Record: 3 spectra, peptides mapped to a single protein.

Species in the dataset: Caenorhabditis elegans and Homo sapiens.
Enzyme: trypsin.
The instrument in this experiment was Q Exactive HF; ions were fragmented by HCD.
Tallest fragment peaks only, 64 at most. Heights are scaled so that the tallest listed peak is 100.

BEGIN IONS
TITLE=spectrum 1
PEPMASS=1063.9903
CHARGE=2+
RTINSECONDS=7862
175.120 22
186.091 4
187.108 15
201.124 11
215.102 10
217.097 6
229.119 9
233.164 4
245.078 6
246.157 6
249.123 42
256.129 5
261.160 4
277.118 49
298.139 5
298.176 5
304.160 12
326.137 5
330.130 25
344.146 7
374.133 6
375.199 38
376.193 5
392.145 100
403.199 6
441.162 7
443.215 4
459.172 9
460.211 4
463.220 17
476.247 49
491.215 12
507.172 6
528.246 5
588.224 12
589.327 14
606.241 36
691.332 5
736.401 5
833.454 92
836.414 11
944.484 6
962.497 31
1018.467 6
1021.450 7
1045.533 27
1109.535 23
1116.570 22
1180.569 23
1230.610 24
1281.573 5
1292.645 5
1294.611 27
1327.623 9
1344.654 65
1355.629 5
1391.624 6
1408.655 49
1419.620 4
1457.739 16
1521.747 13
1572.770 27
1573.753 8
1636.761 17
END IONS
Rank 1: FEDVDINNAM(ox)EPFLTAER
P(correct): 99%
Peaks accounted for:
175.12: y1 +R
304.16: y2 +E
375.20: y3 +A
476.25: y4 +T
589.33: y5 +L
736.40: y6 +F
833.45: y7 +P
962.50: y8 +E
1109.54: y9 +M(ox)
1180.57: y10 +A
1294.61: y11 +N
1408.66: y12 +N
1521.75: y13 +I
1636.76: y14 +D
277.12: b2 +FE
392.15: b3 +D
491.22: b4 +V
606.24: b5 +D
944.48: y8-H2O
1045.53: y9-CH4SO
1116.57: y10-CH4SO
1230.61: y11-CH4SO
1344.65: y12-CH4SO
1391.62: y12-NH3
1457.74: y13-CH4SO
1572.77: y14-CH4SO
374.13: b3-H2O
588.22: b5-H2O
249.12: a2
463.22: a4
187.11: int(DV-CO)
201.12: int(DI-CO)
215.10: int(DV)
229.12: int(DI)
233.16: int(FL-CO)
245.08: int(ED)
261.16: int(FL)
326.14: int(EDV-H2O)
330.13: int(DVD)
344.15: int(EDV)
443.22: int(DVDI)
459.17: int(EDVD)

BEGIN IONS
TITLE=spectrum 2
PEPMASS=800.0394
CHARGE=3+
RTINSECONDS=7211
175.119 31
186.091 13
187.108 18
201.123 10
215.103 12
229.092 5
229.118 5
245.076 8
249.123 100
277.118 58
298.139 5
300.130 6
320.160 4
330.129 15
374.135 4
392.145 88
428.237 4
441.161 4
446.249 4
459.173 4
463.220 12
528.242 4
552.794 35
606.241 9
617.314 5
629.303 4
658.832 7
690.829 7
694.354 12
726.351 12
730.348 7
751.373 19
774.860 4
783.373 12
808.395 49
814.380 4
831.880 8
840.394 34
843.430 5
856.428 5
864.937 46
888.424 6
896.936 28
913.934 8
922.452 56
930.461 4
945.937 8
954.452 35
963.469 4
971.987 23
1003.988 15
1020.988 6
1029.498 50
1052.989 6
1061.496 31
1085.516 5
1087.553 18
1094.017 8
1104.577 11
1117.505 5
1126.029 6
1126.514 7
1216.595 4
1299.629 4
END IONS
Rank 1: FEDVDINNAM(ox)EPFLTAERDR
P(correct): 99%
Peaks accounted for:
175.12: y1 +R
446.25: y3 +RD
1104.58: y9
552.79: y9++
617.31: y10++ +E
690.83: y11++ +M(ox)
726.35: y12++ +A
783.37: y13++ +N
840.39: y14++ +N
896.94: y15++ +I
954.45: y16++ +D
1003.99: y17++ +V
1061.50: y18++ +D
1126.03: y19++ +E
277.12: b2 +FE
392.15: b3 +D
606.24: b5 +VD
428.24: y3-H2O
629.30: y5-NH3
730.35: y6-NH3
843.43: y7-NH3
1087.55: y9-NH3
1216.60: y10-NH3
658.83: y11-CH4SO++
694.35: y12-CH4SO++
751.37: y13-CH4SO++
774.86: y13-NH3++
808.40: y14-CH4SO++
831.88: y14-NH3++
864.94: y15-CH4SO++
888.42: y15-NH3++
922.45: y16-CH4SO++
945.94: y16-NH3++
971.99: y17-CH4SO++
1029.50: y18-CH4SO++
1052.99: y18-NH3++
1094.02: y19-CH4SO++
1117.51: y19-NH3++
374.14: b3-H2O
249.12: a2
187.11: int(DV-CO)
201.12: int(DI-CO)
215.10: int(DV)
229.09: int(NN)
229.12: int(DI)
245.08: int(ED)
300.13: int(NNA)
330.13: int(DVD)
459.17: int(EDVD)

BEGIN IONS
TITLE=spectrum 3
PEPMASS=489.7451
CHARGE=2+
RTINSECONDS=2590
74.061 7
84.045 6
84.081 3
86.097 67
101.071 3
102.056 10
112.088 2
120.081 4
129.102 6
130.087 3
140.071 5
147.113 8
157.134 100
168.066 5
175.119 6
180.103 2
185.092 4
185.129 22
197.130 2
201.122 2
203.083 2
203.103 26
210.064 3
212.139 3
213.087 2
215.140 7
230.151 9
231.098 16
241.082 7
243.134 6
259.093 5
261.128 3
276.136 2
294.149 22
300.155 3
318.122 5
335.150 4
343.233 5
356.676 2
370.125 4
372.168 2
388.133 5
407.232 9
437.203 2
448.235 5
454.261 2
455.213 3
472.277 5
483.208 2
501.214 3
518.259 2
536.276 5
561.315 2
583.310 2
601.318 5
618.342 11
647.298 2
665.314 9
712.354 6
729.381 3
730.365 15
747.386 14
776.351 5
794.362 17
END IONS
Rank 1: ALEEEIM(ox)K
P(correct): 99%
Peaks accounted for:
147.11: y1 +K
294.15: y2 +M(ox)
407.23: y3 +I
536.28: y4 +E
665.31: y5 +E
794.36: y6 +E
185.13: b2 +AL
129.10: y1-H2O
130.09: y1-NH3
230.15: y2-CH4SO
276.14: y2-H2O
343.23: y3-CH4SO
472.28: y4-CH4SO
601.32: y5-CH4SO
730.37: y6-CH4SO
776.35: y6-H2O
157.13: a2
215.14: int(LE-CO)
241.08: int(EE-H2O)
243.13: int(LE)
259.09: int(EE)
261.13: int(IM(ox))
370.13: int(EEE-H2O)
388.13: int(EEE)
84.05: imm E-H2O
84.08: imm K-NH3
86.10: imm L/I
102.06: imm E
Likely co-fragmented peptide: TEEGLIC(cam)R, 2+, precursor 489.24. Ions: y1 175.12, b2 231.10, y2 335.15, y3 448.24, y4 561.32, y5 618.34, y6 747.39

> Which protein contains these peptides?
NADH dehydrogenase [ubiquinone] 1 alpha subcomplex subunit 13 (ndua-13, O44955, Caenorhabditis elegans).

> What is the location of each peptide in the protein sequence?
FEDVDINNAMEPFLTAER (63-80), FEDVDINNAMEPFLTAERDR (63-82), ALEEEIMK (93-100).

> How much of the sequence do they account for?
Coverage 16% (28/171 residues).